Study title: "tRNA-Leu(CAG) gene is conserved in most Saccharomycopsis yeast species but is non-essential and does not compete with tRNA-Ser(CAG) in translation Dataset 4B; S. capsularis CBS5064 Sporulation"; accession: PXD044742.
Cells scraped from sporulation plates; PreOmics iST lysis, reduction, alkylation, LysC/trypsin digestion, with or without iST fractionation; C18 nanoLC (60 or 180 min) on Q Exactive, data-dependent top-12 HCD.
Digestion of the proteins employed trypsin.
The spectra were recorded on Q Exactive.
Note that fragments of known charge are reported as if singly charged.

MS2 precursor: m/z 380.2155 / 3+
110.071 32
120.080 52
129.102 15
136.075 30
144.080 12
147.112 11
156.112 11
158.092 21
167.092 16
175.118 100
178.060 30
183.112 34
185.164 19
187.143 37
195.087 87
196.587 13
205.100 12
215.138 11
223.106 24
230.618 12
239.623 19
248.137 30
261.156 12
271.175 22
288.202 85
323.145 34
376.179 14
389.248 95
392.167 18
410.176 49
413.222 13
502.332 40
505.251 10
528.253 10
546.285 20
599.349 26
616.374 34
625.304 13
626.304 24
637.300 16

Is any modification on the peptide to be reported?
Negative.

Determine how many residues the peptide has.
It has 10 residues.

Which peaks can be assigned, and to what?
175.118: y1 +R
288.202: y2 +L
389.248: y3 +T
502.332: y4 +L
616.374: y5 +N
195.087: b2 +GH
323.145: b3 +Q
410.176: b4 +S
637.300: b6 +LN
158.092: y1-NH3
271.175: y2-NH3
599.349: y5-NH3
392.167: b4-H2O
196.587: b4-H2O²⁺
505.251: b5-H2O
167.092: a2
187.143: LT-CO internal
215.138: LT internal
110.071: Imm-H

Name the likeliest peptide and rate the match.
GHQSLNLTLR
How sure: almost certain
Other contenders: n/a

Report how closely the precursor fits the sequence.
Since the calculated m/z is 380.2158, the error works out to -0.7 ppm.

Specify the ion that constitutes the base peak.
At m/z 175.118 the ion is y1, which denotes the last residue (R), charge 1+.

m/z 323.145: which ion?
That peak, m/z 323.145, is b3: the first 3 residues (GHQ), charge 1+.